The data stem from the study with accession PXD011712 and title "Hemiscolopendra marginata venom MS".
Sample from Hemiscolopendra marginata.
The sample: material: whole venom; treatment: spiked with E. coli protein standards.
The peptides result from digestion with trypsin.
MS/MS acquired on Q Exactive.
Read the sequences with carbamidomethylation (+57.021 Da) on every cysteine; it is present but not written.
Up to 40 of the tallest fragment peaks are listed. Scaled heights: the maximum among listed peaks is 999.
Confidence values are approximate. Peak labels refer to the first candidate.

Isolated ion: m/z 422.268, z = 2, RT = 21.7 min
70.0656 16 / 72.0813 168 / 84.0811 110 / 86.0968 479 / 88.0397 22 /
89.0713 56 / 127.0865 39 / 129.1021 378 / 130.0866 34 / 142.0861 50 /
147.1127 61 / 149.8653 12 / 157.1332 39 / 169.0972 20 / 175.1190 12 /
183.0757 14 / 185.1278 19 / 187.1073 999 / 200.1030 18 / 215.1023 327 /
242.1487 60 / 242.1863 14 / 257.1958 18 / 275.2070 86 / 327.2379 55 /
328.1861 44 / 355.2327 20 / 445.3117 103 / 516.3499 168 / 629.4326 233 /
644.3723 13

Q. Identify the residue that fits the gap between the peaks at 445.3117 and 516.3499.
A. The gap is 71.0382, which matches alanine (A), residue mass 71.0371.

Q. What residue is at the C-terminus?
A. Residue: lysine (K).

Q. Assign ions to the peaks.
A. 72.0813 (V immonium) | 84.0811 (K-NH3 immonium) | 86.0968 (L/I immonium) | 88.0397 (a_1) | 129.1021 (y_1-H2O) | 130.0866 (y_1-NH3) | 147.1127 (y_1) | 157.1332 (int(LA-CO)) | 185.1278 (int(LA)) | 187.1073 (a_2) | 215.1023 (b_2) | 242.1487 (int(LAG)) | 242.1863 (int(LK)) | 257.1958 (y_2-H2O) | 275.2070 (y_2) | 328.1861 (b_3) | 355.2327 (int(LAGL)) | 445.3117 (y_4) | 516.3499 (y_5) | 629.4326 (y_6)

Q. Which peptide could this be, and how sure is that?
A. DVLAGLKK
P(correct): 99%
Other contenders: none in contention

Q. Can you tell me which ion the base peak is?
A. m/z 187.1073 = a_2; the first 2 residues (DV), charge 1+, minus CO.

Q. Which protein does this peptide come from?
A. Scol-GGT (A0A646QD69), residues 523 to 530.